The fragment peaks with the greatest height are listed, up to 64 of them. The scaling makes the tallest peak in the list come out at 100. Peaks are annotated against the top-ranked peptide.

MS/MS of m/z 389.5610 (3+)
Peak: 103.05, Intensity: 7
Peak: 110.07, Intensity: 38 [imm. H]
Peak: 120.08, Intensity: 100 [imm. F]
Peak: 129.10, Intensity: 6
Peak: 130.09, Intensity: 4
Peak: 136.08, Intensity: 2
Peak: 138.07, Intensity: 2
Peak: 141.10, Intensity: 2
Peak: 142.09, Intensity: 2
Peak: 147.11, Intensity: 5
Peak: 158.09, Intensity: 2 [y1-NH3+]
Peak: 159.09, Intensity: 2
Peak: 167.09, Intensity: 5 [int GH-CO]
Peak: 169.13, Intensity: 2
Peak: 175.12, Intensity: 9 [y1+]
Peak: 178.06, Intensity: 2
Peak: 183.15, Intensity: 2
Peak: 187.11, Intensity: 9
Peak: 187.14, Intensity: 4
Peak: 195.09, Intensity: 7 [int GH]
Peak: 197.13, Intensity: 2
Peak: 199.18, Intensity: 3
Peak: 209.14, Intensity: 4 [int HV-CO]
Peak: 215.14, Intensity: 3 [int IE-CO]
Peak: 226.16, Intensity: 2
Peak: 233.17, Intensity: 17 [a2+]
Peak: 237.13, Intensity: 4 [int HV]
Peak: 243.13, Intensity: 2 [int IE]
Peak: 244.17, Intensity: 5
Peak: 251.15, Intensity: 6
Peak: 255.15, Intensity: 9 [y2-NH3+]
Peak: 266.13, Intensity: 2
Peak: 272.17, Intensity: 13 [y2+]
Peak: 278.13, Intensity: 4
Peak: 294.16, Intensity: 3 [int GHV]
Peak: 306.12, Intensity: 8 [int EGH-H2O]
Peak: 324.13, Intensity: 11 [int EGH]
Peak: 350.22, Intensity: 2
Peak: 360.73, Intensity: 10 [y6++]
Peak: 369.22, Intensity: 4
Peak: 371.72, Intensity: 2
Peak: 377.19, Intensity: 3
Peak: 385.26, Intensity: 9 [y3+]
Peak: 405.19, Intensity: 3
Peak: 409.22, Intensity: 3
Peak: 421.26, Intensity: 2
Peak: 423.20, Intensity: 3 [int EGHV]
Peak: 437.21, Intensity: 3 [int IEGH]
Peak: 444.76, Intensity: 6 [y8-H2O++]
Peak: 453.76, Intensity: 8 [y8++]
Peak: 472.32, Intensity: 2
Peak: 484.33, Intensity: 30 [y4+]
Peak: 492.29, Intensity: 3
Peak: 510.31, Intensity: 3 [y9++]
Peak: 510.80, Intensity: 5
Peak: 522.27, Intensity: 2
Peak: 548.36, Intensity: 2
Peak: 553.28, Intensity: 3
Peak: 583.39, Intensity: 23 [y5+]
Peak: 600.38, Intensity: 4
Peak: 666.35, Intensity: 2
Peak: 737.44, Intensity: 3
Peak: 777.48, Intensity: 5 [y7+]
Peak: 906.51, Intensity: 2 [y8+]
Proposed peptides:
1. FIEGHVVIPR - 99%
PTMs: none
Chemical formula: C55H87N15O13
Calculated mass: 1165.6608 Da
Precursor error: +0.3 ppm
Protein's organism: Homo sapiens
Observed mass: 1165.661 Da

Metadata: The sample was taken from Homo sapiens. Sample conditions: material: cells; extract: HLA class I bound peptides (immunoprecipitation); fraction: SCX fraction 3. Ion dissociation was performed by HCD.